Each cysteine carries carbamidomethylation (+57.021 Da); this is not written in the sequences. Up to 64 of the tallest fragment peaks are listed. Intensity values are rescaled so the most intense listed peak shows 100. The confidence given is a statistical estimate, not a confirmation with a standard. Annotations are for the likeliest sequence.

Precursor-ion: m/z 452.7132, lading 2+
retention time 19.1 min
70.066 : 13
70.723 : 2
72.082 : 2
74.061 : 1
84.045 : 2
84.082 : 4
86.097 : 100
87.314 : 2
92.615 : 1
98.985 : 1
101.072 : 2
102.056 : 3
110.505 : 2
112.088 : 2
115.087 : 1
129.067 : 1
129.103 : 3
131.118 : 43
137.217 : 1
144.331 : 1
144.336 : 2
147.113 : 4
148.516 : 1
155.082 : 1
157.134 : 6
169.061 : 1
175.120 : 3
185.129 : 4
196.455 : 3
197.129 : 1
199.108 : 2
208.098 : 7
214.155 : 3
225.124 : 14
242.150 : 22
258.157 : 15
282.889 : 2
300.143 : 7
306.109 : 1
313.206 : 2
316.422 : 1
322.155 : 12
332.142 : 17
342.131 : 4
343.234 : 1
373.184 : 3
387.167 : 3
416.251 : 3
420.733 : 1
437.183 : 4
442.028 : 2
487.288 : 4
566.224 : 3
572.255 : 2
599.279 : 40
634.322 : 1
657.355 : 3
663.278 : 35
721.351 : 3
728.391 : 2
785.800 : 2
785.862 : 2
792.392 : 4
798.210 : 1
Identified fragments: 175.12 is y(1) | 322.16 is y(2) | 437.18 is y(3) | 566.22 is y(4) | 663.28 is y(5) | 332.14 is y(5)^2+ | 242.15 is b(2) | 258.16 is y(2)-CH4SO | 373.18 is y(3)-CH4SO | 599.28 is y(5)-CH4SO | 300.14 is y(5)-CH4SO^2+ | 387.17 is y(6)-H2O^2+ | 225.12 is b(2)-NH3 | 214.16 is a(2) | 342.13 is int(PED) | 70.07 is imm P | 84.05 is imm E-H2O | 86.10 is imm L/I | 101.07 is imm Q | 102.06 is imm E | 112.09 is imm R-NH3
Proposed peptide: LQPEDM[+15.9949]R
Confidence in the match: very strong
Elemental formula: C36H61N11O14S | Calculated monoisotopic mass: 903.4120 Da | Precursor mass error: -0.2 ppm | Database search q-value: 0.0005

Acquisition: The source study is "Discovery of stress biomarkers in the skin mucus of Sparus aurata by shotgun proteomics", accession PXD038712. The sample was taken from Sparus aurata. Sample conditions: material: skin mucus; treatment: hypoxia. The proteins were cleaved with trypsin. Instrument = Q Exactive.